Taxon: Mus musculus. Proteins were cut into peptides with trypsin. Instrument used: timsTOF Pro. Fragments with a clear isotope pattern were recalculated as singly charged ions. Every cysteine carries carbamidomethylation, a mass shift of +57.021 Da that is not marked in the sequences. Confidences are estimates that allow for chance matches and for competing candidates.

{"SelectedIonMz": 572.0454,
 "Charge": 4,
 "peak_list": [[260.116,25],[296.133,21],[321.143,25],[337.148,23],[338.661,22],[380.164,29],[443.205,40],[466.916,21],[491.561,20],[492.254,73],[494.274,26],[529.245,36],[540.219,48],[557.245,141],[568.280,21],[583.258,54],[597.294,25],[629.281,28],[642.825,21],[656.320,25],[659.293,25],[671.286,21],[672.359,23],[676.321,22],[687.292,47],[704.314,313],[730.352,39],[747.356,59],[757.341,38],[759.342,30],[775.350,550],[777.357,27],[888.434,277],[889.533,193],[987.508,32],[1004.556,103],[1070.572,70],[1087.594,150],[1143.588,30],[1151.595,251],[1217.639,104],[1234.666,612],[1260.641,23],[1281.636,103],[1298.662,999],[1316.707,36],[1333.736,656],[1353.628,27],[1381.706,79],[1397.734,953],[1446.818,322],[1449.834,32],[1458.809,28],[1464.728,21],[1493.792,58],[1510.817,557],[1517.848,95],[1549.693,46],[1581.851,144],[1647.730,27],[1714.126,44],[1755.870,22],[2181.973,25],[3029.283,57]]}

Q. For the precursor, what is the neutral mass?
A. In daltons, 2284.152, from (m/z − 1.00728) × 4.

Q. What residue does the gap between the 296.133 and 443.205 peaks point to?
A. Taking the difference yields 147.072, in agreement with phenylalanine (F), residue mass 147.068.

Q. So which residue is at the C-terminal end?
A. Arginine, R.

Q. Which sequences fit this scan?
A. GTHFNFAIVFM(+15.99)DLKRPGYR
Match probability: 0.99

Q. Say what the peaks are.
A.
296.133: b3
443.205: b4
492.254: y4
494.274: y8-NH3(2+)
540.219: b5-NH3
557.245: b5
676.321: a6
687.292: b6-NH3
704.314: b6
747.356: a7
757.341: b7-H2O
775.350: b7
888.434: b8
889.533: y7
987.508: b9
1004.556: y8
1087.594: y9-CH4SO
1151.595: y9
1234.666: y10-CH4SO
1281.636: y10-NH3
1298.662: y10
1333.736: y11-CH4SO
1397.734: y11
1446.818: y12-CH4SO
1493.792: y12-NH3
1510.817: y12
1517.848: y13-CH4SO
1581.851: y13